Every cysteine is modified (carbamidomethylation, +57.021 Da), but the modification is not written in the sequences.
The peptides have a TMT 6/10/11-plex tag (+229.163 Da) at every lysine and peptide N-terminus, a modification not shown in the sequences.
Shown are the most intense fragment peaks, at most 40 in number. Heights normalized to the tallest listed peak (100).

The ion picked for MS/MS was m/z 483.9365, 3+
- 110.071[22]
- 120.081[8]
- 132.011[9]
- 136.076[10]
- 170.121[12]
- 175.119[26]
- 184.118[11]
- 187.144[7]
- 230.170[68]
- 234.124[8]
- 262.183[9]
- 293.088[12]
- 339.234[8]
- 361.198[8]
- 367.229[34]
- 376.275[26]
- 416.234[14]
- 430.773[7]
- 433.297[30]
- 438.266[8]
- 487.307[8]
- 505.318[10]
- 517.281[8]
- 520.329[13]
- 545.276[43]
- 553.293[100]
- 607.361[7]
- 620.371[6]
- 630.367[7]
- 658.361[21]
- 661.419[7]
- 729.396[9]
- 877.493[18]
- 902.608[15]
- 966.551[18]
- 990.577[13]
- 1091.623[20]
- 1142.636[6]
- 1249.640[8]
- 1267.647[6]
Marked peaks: 230.170 (tag ion), 376.275 (y1), 416.234 (b2), 433.297 (y2), 517.281 (a3), 520.329 (y3), 545.276 (b3), 607.361 (y4), 630.367 (a4), 658.361 (b4), 729.396 (b5)
Shortlist:
1. ADEIANSSGK (0.99)
Modified residues: only the fixed ones; Molecular formula: C55[13C]8H106N14[15N]2O22; Calculated monoisotopic mass: 1448.7877 Da; Precursor mass error: +0.0 ppm; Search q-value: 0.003; Protein's organism: Homo sapiens; Order not shown by the fragments: A1-D2

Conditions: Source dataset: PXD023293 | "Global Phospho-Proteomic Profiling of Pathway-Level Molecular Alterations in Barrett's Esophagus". Sampled organism(s): Homo sapiens. Proteins were digested with trypsin. Measurements were performed with Q Exactive HF-X as the instrument. The software merged each recognised isotope cluster into one peak at charge 1.